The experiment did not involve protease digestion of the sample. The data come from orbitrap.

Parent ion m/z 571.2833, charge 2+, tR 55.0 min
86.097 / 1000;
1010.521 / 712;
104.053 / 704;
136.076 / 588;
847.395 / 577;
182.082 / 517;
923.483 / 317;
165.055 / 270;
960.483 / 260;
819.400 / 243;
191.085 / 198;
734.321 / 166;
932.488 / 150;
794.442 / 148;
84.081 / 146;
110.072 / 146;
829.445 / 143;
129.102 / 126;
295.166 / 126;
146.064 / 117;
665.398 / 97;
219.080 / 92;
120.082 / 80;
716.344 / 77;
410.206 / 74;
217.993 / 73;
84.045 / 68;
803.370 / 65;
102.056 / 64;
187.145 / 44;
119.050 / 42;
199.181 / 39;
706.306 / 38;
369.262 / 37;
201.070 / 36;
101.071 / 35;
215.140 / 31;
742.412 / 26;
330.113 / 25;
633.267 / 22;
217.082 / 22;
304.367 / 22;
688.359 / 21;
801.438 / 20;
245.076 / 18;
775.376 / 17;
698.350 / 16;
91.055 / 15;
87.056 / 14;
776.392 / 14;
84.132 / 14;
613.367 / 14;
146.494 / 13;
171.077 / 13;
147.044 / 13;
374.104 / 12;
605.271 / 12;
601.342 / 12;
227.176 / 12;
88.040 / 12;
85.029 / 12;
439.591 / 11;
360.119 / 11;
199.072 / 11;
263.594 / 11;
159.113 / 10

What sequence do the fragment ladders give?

For precursor m/z 571.2833 and charge 2+: neutral mass 1140.552 Da.

y ions, from the C-terminus, starting at water plus a proton (19.018):
y1 182.082: +163.064 = Y
y2 295.166: +113.084 = L/I
y? 665.398: +370.232 = a stretch that the mass alone does not identify
y? 794.442: +129.044 = E
y? 923.483: +129.041 = E
y? 1010.521: +87.038 = S
Going from the last y ion to the whole peptide (MH+): 131.04 = M

In the b series, reading runs from the N-terminus and begins at a proton (1.007):
b2 219.080: +218.073 = a gap, perhaps A + M(+15.99), or M + S
b? 633.267: +414.187 = a stretch that the mass alone does not identify
b? 734.321: +101.054 = T
b? 847.395: +113.074 = L/I
b? 960.483: +113.088 = L/I
Last b ion to whole peptide (MH+, less water): 163.07 = Y

Across the two ladders, b 633.267 to the complement of y 665.398: 156.10 = R

The matching sequence is MSEERTLLY, which has a calculated mass of 1140.549 Da. The ladders do not distinguish L from I.

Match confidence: very high, 99%
Peak annotations:
- y_1, 182.082
- y_2, 295.166
- y_5, 665.398
- y_6, 794.442
- y_7, 923.483
- y_8, 1010.521
- b_2, 219.080
- b_5, 633.267
- b_6, 734.321
- b_7, 847.395
- b_8, 960.483
- b_2-H2O, 201.070
- b_3-H2O, 330.113
- a_2, 191.085
- a_5, 605.271
- a_7, 819.400
- a_8, 932.488
- TL-CO internal, 187.145
- SE-H2O internal, 199.072
- LL-CO internal, 199.181
- TL internal, 215.140
- SE internal, 217.082
- LL internal, 227.176
- E-H2O immonium, 84.045
- L/I immonium, 86.097
- E immonium, 102.056
- M immonium, 104.053
- Y immonium, 136.076